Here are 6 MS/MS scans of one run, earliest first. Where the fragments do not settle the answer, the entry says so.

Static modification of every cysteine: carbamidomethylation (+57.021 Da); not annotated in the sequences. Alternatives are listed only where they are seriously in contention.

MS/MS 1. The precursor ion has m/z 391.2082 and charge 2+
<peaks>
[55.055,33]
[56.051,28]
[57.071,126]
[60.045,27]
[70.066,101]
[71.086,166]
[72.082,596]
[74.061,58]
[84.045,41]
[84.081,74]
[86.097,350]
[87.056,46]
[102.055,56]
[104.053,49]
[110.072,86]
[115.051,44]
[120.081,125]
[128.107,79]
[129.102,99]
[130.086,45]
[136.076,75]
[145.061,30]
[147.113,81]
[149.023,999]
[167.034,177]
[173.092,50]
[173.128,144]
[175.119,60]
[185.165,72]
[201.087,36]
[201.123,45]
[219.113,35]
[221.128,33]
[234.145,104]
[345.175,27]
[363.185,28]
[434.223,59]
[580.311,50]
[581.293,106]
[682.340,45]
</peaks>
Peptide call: VTFAESK (90%)
Calculated mass: 780.4018 Da
Bonds covered: 6 of 6
Interpreted peaks:
m/z 60.045: immonium S
m/z 72.082: immonium V
m/z 74.061: immonium T
m/z 84.045: immonium E-H2O
m/z 84.081: immonium K-NH3
m/z 102.055: immonium E
m/z 120.081: immonium F
m/z 129.102: y1-H2O
m/z 130.086: y1-NH3
m/z 147.113: y1
m/z 173.128: a2
m/z 201.123: b2
m/z 234.145: y2
m/z 345.175: y3-H2O
m/z 363.185: y3
m/z 434.223: y4
m/z 581.293: y5
m/z 682.340: y6

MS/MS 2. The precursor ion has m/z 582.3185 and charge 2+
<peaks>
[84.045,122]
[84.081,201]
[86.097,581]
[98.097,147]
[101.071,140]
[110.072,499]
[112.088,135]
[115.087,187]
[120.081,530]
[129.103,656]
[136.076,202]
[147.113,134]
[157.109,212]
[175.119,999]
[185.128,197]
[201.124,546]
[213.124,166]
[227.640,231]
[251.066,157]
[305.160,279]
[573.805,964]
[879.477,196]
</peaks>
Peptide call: KRSFGTQSPR (55%)
Interpreted peaks:
m/z 84.045: immonium Q-NH3
m/z 84.081: immonium K-NH3
m/z 101.071: immonium Q
m/z 112.088: immonium R-NH3
m/z 120.081: immonium F
m/z 157.109: y1-H2O
m/z 175.119: y1
m/z 573.805: prec-NH3²⁺

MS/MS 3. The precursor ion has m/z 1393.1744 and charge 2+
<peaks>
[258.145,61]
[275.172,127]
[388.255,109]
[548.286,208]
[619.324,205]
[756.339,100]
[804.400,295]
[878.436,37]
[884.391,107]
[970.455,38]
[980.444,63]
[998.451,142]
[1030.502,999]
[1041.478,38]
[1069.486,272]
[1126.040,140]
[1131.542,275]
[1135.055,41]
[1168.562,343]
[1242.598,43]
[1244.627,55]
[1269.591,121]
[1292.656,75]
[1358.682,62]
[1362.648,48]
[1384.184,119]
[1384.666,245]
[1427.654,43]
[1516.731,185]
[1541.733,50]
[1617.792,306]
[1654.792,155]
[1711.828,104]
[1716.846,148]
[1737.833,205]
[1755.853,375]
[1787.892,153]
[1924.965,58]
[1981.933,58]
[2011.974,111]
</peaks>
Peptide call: TTVTDQGASHAVTGTNLTPEGQACIQK (60%); else TTVTEQGGSHAVTGTNLTPEGQACIQK (30%)
Interpreted peaks, taking the likeliest candidate:
m/z 258.145: y2-NH3
m/z 275.172: y2
m/z 388.255: y3
m/z 548.286: y4
m/z 619.324: y5
m/z 756.339: b8-H2O
m/z 804.400: y7
m/z 878.436: b18²⁺
m/z 970.455: a10
m/z 980.444: b10-H2O
m/z 998.451: b10
m/z 1030.502: y9
m/z 1069.486: b11
m/z 1126.040: y22-NH3²⁺
m/z 1131.542: y10
m/z 1168.562: b12
m/z 1242.598: y24²⁺
m/z 1244.627: y11
m/z 1269.591: b13
m/z 1358.682: y12
m/z 1384.184: prec-H2O²⁺
m/z 1384.666: prec-NH3²⁺
m/z 1427.654: b15
m/z 1516.731: y14
m/z 1541.733: b16
m/z 1617.792: y15
m/z 1654.792: b17
m/z 1716.846: y16
m/z 1737.833: b18-H2O
m/z 1755.853: b18
m/z 1787.892: y17
m/z 1924.965: y18
m/z 1981.933: b20
m/z 2011.974: y19

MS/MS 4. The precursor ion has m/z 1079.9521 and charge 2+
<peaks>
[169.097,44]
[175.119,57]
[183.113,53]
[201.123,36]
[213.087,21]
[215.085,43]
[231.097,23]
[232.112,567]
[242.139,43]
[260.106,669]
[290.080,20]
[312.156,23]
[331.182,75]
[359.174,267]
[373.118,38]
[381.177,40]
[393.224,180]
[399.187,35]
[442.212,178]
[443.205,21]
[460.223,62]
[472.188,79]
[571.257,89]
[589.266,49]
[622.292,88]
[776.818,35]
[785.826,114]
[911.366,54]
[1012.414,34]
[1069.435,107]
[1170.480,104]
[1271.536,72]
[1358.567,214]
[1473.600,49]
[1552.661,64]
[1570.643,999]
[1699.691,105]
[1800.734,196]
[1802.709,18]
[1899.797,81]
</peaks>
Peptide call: CVVTEPDSTTGTCEGGDFAR (90%)
Calculated mass: 2157.8943 Da
Bonds covered: 14 of 19
Interpreted peaks:
m/z 175.119: y1
m/z 183.113: int VT-H2O
m/z 201.123: int VT
m/z 213.087: int PD
m/z 231.097: int TE
m/z 232.112: a2
m/z 260.106: b2
m/z 290.080: int CE
m/z 331.182: a3
m/z 359.174: b3
m/z 393.224: y3
m/z 442.212: b4-H2O
m/z 460.223: b4
m/z 571.257: b5-H2O
m/z 589.266: b5
m/z 622.292: y6
m/z 776.818: y15-H2O²⁺
m/z 785.826: y15²⁺
m/z 911.366: y8
m/z 1012.414: y9
m/z 1069.435: y10
m/z 1170.480: y11
m/z 1271.536: y12
m/z 1358.567: y13
m/z 1473.600: y14
m/z 1570.643: y15
m/z 1699.691: y16
m/z 1800.734: y17
m/z 1899.797: y18

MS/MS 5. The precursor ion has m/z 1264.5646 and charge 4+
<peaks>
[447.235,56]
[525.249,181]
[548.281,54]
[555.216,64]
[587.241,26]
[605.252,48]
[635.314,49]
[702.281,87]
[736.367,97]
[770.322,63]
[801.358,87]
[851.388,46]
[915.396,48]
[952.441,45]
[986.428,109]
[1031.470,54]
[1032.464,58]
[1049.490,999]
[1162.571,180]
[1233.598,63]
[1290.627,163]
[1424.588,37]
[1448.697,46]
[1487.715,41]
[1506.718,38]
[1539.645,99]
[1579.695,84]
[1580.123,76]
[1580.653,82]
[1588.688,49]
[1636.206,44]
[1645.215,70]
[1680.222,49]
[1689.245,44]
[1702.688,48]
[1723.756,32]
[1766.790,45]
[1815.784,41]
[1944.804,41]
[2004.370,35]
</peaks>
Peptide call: none found

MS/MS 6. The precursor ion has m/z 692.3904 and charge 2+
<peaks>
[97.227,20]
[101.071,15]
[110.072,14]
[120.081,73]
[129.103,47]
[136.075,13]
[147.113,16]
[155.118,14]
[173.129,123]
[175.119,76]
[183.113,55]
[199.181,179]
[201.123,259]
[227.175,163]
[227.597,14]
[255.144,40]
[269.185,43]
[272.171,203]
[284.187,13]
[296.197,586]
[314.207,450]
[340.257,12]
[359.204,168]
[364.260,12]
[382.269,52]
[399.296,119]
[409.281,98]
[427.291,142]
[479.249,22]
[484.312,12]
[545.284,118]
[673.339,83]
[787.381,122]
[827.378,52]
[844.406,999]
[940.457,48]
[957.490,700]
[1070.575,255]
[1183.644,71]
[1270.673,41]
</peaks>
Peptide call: LLNQNMLLTAPR (30%); else LGLKESRDAAAPR (20%)
Interpreted peaks, taking the likeliest candidate:
m/z 101.071: immonium Q
m/z 175.119: y1
m/z 199.181: a2
m/z 227.175: b2
m/z 255.144: y2-NH3
m/z 272.171: y2
m/z 1270.673: y11

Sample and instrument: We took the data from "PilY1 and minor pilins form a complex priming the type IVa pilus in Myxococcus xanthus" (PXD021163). organism=Myxococcus xanthus DK 1622. Sample conditions: strain: DK1622 derivative. The protease used was trypsin. The measurements were made on Q Exactive.